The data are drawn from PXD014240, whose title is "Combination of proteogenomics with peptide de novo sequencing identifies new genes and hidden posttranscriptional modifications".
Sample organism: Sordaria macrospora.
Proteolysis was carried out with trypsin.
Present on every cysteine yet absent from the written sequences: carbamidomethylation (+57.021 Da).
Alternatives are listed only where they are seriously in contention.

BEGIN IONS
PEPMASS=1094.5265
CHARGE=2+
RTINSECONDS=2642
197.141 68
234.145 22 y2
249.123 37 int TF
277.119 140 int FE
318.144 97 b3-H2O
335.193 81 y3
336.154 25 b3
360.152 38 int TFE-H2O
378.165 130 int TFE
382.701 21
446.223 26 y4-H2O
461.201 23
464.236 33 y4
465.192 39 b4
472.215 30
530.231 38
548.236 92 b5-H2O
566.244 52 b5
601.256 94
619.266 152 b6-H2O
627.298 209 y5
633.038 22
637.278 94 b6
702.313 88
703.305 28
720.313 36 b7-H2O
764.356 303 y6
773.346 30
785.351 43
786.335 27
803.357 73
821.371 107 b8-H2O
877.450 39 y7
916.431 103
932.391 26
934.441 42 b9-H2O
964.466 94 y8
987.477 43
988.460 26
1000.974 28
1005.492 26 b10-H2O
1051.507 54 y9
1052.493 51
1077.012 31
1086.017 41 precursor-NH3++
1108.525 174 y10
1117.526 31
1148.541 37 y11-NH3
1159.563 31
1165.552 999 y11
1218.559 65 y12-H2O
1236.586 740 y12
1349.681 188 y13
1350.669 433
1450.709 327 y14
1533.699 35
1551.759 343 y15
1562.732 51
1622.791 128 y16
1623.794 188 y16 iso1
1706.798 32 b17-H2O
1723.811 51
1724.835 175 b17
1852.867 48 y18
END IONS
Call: STFETATTLAGGSSLHYETSK (0.99)
Precursor mass error: +2.4 ppm
Backbone bonds with an ion: 17 of 20
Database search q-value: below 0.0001
Protein match: Autophagy-related protein 27 (SMACR_07783, A0A8S8ZI10)
Order not shown by the fragments: S1-F3, S20-K21